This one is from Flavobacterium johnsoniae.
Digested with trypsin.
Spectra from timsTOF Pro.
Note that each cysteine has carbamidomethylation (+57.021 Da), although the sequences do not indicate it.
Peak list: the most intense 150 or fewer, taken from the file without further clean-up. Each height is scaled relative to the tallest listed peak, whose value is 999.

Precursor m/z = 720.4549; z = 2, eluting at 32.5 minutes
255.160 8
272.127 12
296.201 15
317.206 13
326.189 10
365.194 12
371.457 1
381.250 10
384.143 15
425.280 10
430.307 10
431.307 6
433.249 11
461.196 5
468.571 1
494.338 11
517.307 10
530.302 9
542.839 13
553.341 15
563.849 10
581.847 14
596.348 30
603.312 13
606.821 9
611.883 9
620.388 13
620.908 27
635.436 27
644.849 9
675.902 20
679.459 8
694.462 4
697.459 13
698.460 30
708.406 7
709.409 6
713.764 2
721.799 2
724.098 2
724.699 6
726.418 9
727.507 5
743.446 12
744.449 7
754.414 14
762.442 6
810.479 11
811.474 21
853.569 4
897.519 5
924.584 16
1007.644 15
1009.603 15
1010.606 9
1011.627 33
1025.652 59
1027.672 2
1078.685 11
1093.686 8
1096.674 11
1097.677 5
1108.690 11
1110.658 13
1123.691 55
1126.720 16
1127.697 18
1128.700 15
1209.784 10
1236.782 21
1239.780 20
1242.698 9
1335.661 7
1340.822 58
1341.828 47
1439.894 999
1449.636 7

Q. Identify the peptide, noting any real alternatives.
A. {"VTITTARPGIIIGK": "firm, 99%"}

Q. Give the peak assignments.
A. precursor = 1439.894; y10 = 1025.652; y13 = 1340.822; b11 = 1123.691; y13 13C = 1341.828; b12 = 1236.782; y12 = 1239.780; y9 = 924.584; b11-H2O++ = 553.341; b3-H2O = 296.201; y10-H2O = 1007.644; y12++ = 620.388; y7 = 697.459; b7 = 743.446; y11-H2O = 1108.690; y4 = 430.307; y11++ = 563.849; b7-NH3 = 726.418; y12-NH3++ = 611.883; b7 13C = 744.449; y4 13C = 431.307; b9 = 897.519; y8 = 853.569

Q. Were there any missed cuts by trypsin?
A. Missed sites: 0.

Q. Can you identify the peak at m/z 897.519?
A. For m/z 897.519, the assignment is b9: the first 9 residues (VTITTARPG), charge 1+.

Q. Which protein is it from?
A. Small ribosomal subunit protein uS3 (rpsC, A5FMZ4), residues 65 to 78.